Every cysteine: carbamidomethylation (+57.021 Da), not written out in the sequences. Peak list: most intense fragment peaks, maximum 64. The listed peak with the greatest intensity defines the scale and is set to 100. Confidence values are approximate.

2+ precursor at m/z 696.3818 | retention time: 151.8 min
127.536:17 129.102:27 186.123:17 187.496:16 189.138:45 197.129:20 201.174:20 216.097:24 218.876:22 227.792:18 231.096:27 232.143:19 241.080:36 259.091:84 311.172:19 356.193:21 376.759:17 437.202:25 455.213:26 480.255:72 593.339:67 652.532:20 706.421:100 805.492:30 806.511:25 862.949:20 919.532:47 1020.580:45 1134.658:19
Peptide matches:
* EELTNVIIFTGR, probability 0.99
Modified residues: none
Share of listed intensity explained: 59%
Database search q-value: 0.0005
From protein: Serpin domain-containing protein (LOC112293975, A0A2K1L3A3)
Residues: 374-385
Measured neutral mass: 1390.749 Da
Order taken from the database: F9-R12
Peak labels: y4 480.26, y5 593.34, y6 706.42, y7 805.49, y8 919.53, y9 1020.58, b2 259.09, b2-H2O 241.08, b4-H2O 455.21, a2 231.10, internal TN 216.10

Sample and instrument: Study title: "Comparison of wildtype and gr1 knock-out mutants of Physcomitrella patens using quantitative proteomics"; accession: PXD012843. The origin of the sample is Physcomitrium patens. Sample details: material: protonema; treatment: low light; mixed genotypes: wild type background (plastid roGFP2 sensor line) and gr1 knockout. Cleavage enzyme: trypsin. The fragmentation method was HCD, and the measurements were made on Q Exactive.